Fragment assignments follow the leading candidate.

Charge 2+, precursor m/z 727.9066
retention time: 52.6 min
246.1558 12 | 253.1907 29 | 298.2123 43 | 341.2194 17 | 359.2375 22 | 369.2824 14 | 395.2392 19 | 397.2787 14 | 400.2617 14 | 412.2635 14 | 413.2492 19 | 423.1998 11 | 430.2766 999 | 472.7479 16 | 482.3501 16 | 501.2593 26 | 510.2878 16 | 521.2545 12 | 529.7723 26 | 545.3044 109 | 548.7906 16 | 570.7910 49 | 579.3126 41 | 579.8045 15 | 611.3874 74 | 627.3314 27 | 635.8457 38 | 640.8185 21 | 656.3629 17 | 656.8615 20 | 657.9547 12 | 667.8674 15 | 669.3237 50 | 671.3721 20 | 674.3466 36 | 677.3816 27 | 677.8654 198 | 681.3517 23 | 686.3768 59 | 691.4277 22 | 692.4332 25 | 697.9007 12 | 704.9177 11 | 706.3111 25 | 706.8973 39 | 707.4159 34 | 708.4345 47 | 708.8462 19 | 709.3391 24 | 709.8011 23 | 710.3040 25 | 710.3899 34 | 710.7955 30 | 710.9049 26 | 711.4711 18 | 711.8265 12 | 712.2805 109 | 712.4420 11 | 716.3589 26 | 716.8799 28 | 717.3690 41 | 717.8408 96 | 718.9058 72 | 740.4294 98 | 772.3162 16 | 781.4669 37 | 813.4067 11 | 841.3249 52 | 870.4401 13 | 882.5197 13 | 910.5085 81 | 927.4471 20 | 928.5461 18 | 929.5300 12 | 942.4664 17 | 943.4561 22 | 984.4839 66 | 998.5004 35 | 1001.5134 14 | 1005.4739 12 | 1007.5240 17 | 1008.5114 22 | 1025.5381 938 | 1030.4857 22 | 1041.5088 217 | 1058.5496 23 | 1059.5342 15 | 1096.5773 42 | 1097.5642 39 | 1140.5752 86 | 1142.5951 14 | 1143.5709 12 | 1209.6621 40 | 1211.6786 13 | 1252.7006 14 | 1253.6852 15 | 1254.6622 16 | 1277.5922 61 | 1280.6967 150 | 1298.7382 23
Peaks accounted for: 246.1558: y2+; 359.2375: y3+; 430.2766: y4+; 545.3044: y5+; 674.3466: y6+; 472.7479: y9++; 1001.5134: y10+; 501.2593: y10++; 529.7723: y11++; 635.8457: y13++; 298.2123: b3+; 397.2787: b4+; 781.4669: b9+; 910.5085: b10+; 1025.5381: b11+; 1096.5773: b12+; 548.7906: b12++; 1209.6621: b13+; 1280.6967: b14+; 412.2635: y4-H2O+; 413.2492: y4-NH3+; 870.4401: y8-NH3+; 984.4839: y10-NH3+; 1041.5088: y11-NH3+; 521.2545: y11-NH3++; 1140.5752: y12-NH3+; 570.7910: y12-NH3++; 627.3314: y13-NH3++; 1007.5240: b11-H2O+; 1008.5114: b11-NH3+; 882.5197: a10+; 1252.7006: a14+; 718.9058: parent-H2O++; 341.2194: int(AIVG)
Putative IDs:
- IAIVGGGGREDALAR | almost certain
PTMs: none
Neutral mass: 1453.799 Da
Residues whose order the peaks leave open: I1-A2, G7-R9

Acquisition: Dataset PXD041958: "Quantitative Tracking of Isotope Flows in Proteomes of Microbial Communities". Sample details: organism: acid mine drainage microbial community; material: biofilm; time: time point 0; setting: laboratory bioreactor, 40 °C, aerobic. For digestion, trypsin was used. Mass spectrometer LTQ Orbitrap Velos, fragmentation CID.